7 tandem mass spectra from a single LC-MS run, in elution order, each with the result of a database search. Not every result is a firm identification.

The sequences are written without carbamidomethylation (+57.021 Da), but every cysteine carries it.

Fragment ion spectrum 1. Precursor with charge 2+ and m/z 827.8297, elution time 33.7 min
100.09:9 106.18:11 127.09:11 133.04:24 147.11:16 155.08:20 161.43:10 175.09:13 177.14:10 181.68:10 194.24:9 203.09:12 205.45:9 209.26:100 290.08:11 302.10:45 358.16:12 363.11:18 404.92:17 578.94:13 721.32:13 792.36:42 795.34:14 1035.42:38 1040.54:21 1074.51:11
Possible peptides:
* AMCEQNEANEEAMK 0.90
Marked peaks:
792.36: y7
1035.42: y9
133.04: imm C(cam)
363.11: b3
147.11: y1
175.09: a2
721.32: y6
203.09: b2

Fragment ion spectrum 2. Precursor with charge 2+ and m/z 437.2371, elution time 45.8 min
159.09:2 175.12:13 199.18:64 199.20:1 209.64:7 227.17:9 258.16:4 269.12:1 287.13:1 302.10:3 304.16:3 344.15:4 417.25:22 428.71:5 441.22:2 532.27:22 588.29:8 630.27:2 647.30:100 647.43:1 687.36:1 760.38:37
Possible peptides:
* ILDDLER 0.35
* ILDDIER 0.35
* IIDDLER 0.25
Marked peaks for the leading candidate:
647.30: y5
199.18: a2
760.38: y6
417.25: y3
532.27: y4
175.12: y1
227.17: b2
344.15: int LDD
304.16: y2
630.27: y5-NH3
287.13: y2-NH3

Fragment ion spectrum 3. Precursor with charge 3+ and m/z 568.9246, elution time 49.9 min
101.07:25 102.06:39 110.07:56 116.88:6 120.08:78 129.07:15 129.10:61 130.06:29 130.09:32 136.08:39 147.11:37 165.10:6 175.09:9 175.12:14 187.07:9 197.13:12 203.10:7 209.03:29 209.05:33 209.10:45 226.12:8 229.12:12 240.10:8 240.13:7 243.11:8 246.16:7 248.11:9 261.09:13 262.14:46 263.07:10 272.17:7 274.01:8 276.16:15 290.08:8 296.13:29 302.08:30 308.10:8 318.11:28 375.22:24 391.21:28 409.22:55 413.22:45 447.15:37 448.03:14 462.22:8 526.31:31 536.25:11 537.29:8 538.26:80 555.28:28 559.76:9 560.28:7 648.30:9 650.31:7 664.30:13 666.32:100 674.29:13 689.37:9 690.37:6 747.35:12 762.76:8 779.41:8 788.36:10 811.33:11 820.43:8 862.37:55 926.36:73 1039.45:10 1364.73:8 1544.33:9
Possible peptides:
* HASIEQIDM(+15.99)CEIDK 0.99
Marked peaks:
666.32: b6
538.26: b5
926.36: y7
129.10: y1-H2O
110.07: imm H
409.22: b4
862.37: y7-CH4SO
262.14: y2
209.10: b2
102.06: imm E
147.11: y1
130.09: y1-NH3
296.13: b3
391.21: b4-H2O
101.07: imm Q
375.22: y3
664.30: y5
229.12: int ID
811.33: y6
1039.45: y8
263.07: int DM(+15.99)
648.30: b6-H2O
779.41: b7
290.08: int CE

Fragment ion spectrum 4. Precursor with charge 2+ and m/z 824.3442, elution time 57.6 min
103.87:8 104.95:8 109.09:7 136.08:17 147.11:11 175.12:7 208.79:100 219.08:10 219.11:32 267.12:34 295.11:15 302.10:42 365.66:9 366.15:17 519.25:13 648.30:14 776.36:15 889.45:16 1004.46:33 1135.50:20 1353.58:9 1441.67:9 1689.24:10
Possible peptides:
* YMAM(+15.99)MDLQETNER 0.90
* YMAMM(+15.99)DLQETNER 0.10
Marked peaks for the leading candidate:
267.12: a2
1004.46: y8
1135.50: y9
136.08: imm Y
366.15: b3
889.45: y7
776.36: y6
295.11: b2
648.30: y5
519.25: y4
219.08: int AM(+15.99)
1353.58: y11
175.12: y1

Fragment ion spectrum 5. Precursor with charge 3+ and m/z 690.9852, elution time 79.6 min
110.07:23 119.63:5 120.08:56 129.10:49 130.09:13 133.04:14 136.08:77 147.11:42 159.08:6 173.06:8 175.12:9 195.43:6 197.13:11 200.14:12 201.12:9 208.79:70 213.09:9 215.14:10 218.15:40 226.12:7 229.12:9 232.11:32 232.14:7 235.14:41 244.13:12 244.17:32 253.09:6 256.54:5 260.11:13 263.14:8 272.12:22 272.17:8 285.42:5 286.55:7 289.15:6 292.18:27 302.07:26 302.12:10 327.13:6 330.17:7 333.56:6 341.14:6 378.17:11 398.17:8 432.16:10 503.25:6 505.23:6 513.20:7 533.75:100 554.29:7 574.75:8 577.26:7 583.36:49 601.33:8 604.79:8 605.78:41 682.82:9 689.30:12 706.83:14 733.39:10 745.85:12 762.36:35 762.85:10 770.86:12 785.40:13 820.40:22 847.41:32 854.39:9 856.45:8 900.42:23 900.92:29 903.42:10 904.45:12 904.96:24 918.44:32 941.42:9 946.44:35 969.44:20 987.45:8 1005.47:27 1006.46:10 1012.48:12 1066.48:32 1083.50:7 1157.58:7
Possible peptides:
* DGVCVQSLEHPGCIWDAK 0.99
Marked peaks:
533.75: y9-NH3^2
129.10: y1-H2O
147.11: y1
218.15: y2
762.36: y13-NH3^2
946.44: y8
1066.48: y9-NH3
900.92: y15^2 isotope
110.07: imm H
900.42: y15^2
820.40: y14^2
272.12: b3
969.44: y17-H2O^2
133.04: imm C(cam)
706.83: y12^2
130.09: y1-NH3
770.86: y13^2
244.13: a3
200.14: y2-H2O
432.16: b4
941.42: y16-NH3^2
201.12: y2-NH3
173.06: b2
1083.50: y9
330.17: int SLE

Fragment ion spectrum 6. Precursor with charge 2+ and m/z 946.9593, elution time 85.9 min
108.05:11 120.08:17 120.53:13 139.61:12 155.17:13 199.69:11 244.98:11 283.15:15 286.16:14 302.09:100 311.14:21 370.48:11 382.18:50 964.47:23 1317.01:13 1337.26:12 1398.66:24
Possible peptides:
* FYAISAEFPEFSNKDK 0.90
Marked peaks:
382.18: b3
1398.66: y12
964.47: y8
311.14: b2
120.08: imm F
283.15: a2

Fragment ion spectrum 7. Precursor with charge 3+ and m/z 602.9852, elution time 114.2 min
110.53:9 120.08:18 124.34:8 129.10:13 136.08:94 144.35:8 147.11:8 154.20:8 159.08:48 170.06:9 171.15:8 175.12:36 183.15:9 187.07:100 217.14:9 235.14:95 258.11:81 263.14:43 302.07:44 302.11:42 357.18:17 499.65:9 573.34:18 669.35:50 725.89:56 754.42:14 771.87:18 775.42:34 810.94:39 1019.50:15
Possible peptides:
* DAAVLMIEYIDEIRR 0.90
Marked peaks:
187.07: b2
136.08: imm Y
258.11: b3
725.89: y11^2
669.35: y10^2
159.08: a2
810.94: y13^2
175.12: y1
775.42: y12^2
573.34: y4
357.18: b4

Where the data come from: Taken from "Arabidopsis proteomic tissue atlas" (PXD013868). In terms of species, the sample is from Arabidopsis thaliana. Conditions of this sample: strain: Columbia-0; genotype: wild type. enzyme=trypsin. Instrument: Q Exactive HF; fragmentation: HCD.